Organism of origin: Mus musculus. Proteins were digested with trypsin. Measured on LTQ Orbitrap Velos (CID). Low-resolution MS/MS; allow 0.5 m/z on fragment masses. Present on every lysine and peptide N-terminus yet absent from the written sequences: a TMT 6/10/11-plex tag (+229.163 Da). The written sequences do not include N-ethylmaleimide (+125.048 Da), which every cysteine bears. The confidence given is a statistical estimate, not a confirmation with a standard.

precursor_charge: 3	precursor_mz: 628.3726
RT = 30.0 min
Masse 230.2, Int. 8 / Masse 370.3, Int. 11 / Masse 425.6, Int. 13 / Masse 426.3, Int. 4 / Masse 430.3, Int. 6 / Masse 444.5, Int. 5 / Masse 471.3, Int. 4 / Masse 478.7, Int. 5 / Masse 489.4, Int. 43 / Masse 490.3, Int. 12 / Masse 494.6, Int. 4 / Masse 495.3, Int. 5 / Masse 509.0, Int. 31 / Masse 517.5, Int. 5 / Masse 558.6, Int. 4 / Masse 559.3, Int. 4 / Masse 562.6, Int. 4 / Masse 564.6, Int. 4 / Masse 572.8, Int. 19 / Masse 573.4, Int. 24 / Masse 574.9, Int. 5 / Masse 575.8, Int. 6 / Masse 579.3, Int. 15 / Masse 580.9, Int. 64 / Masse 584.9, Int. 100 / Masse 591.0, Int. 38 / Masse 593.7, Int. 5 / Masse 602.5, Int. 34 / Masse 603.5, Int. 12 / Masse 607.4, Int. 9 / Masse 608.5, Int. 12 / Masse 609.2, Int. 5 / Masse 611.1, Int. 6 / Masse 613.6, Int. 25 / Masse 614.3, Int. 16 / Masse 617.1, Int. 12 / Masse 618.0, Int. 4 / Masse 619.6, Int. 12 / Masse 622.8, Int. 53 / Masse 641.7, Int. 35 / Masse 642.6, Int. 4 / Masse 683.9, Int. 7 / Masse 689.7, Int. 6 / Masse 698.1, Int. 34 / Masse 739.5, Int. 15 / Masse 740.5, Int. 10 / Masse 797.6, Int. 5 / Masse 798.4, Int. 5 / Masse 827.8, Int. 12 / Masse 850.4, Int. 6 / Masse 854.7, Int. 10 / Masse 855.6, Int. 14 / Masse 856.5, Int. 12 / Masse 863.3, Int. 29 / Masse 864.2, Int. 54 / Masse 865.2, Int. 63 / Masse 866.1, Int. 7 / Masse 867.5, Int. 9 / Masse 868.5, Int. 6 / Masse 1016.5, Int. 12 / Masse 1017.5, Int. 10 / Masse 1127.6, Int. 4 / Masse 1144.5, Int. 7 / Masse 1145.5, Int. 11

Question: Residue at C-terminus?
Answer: L/I, that is, leucine or isoleucine.

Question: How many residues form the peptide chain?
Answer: It contains 11 residues.

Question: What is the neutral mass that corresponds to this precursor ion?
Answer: The value is 1882.096 Da, the product of (m/z − 1.00728) and 3.

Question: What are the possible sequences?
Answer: LREQMEQHLKL (99%)

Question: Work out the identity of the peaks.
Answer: 444.5 -> b5 2+; 489.4 -> y2; 490.3 -> y2 M+1; 509.0 -> b6 2+; 572.8 -> b7 2+; 584.9 -> b10 3+; 602.5 -> y3; 603.5 -> y3 M+1; 619.6 -> y8-H2O 2+; 641.7 -> b8 2+; 683.9 -> y9-H2O 2+; 698.1 -> b9 2+; 739.5 -> y4; 867.5 -> y5; 868.5 -> y5 M+1; 1016.5 -> b6; 1127.6 -> y7; 1144.5 -> b7

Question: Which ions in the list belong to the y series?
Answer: y2, y3, y4, y5 and y7.

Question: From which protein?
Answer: Medium-chain acyl-CoA ligase ACSF2, mitochondrial (Acsf2, Q8VCW8), residues 605 to 615.

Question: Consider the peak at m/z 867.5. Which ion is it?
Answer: For m/z 867.5, the assignment is y5: the last 5 residues (QHLKL), charge 1+.

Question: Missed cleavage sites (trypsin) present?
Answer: The sequence shows 2: after R2 and K10.